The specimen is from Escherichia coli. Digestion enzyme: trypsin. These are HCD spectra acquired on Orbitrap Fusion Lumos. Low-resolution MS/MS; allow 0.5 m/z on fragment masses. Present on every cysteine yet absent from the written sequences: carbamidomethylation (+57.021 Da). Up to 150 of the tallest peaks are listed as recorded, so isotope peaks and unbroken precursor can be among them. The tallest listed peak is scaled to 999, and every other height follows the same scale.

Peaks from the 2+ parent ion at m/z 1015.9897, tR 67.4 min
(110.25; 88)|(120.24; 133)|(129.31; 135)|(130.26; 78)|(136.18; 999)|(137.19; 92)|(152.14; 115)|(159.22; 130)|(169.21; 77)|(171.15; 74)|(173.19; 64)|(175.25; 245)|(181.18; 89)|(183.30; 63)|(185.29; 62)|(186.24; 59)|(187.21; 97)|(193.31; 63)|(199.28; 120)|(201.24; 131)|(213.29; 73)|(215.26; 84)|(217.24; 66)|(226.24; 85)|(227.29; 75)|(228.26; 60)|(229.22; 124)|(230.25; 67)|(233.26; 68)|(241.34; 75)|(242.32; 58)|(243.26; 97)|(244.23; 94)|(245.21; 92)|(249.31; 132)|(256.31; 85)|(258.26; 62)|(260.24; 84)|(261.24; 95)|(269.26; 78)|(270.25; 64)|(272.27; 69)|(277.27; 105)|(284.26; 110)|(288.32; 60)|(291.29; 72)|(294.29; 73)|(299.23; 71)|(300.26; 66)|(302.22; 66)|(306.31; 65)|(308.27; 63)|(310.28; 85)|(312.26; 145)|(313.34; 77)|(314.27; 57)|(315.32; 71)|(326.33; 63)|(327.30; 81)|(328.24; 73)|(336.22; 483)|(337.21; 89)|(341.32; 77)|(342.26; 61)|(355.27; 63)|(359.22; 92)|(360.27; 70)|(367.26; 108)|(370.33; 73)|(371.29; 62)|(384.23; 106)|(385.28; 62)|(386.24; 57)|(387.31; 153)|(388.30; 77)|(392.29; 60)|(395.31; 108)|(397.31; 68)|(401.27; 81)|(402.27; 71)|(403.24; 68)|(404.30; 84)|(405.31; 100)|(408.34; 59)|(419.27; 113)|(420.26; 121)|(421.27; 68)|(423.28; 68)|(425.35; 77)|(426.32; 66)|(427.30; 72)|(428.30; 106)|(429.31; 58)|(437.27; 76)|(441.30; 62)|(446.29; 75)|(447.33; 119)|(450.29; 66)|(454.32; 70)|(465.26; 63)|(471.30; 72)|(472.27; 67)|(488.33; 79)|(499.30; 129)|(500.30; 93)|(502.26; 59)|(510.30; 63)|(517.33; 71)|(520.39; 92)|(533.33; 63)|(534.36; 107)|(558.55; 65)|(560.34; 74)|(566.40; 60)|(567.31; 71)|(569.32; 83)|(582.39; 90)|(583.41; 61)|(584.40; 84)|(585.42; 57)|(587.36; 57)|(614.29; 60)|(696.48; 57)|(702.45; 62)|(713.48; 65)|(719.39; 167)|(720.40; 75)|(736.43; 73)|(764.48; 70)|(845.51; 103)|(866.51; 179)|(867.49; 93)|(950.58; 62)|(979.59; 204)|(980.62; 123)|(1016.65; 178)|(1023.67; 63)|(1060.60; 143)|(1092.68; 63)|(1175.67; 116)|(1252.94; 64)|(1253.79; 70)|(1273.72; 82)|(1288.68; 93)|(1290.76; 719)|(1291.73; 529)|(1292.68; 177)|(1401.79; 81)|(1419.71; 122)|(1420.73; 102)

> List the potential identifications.
DGYYLEPTILFGQNNMR (confidence 99%)

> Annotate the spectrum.
immonium F = 120.24, immonium Y = 136.18, b2 = 173.19, y1 = 175.25, y2-18 = 288.32, y2 = 306.31, a3 = 308.27, b3 = 336.22, y3 = 420.26, a4 = 471.30, b4 = 499.30, y4-17 = 517.33, y4 = 534.36, a5 = 584.40, a6 = 713.48, y6 = 719.39, y6 isotope = 720.40, y7 = 866.51, y7 isotope = 867.49, y8 = 979.59, y8 isotope = 980.62, y9 = 1092.68, y10-18 = 1175.67, y11-17 = 1273.72, y11 = 1290.76, y11 isotope = 1291.73, y12-18 = 1401.79, y12 = 1419.71, y12 isotope = 1420.73

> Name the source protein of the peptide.
Aldehyde dehydrogenase B (aldB, P37685), residues 387 to 403.